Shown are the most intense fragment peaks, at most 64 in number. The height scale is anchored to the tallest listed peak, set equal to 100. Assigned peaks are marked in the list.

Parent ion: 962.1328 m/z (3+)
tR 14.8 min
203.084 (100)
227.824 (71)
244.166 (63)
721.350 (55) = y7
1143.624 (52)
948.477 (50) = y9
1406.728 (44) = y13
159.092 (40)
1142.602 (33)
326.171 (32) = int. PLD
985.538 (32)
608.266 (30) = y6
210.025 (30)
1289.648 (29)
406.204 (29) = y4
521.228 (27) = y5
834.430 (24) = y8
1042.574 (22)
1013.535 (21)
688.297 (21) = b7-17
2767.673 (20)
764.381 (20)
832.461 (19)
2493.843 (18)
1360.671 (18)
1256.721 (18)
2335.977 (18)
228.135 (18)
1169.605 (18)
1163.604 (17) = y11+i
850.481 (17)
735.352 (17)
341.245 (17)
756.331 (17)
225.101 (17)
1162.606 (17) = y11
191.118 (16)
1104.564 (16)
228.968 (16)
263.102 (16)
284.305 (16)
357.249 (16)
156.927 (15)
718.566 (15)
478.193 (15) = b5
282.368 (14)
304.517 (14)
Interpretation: GSDFANIGPMYPLDPFTLNLLSDSGSR, very likely
PTMs: none
Monoisotopic mass: 2883.3749 Da
Error: +0.6 ppm
Bond coverage: 9 of 26
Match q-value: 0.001
Precursor neutral mass: 2883.377 Da
Order taken from the database: G1-A5, N6-D14, P15-F16, T17-L18, S24-R27

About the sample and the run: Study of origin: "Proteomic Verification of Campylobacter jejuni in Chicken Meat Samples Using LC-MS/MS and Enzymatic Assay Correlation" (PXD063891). In terms of species, the sample is from Campylobacter jejuni. Sample details: material: bacterial colonies isolated from retail chicken meat; medium: selective agar, microaerobic, 37 °C; extract: whole-cell lysate, in-gel trypsin digest. Peptides were generated by digestion with trypsin. Acquisition instrument: Orbitrap Exploris 240.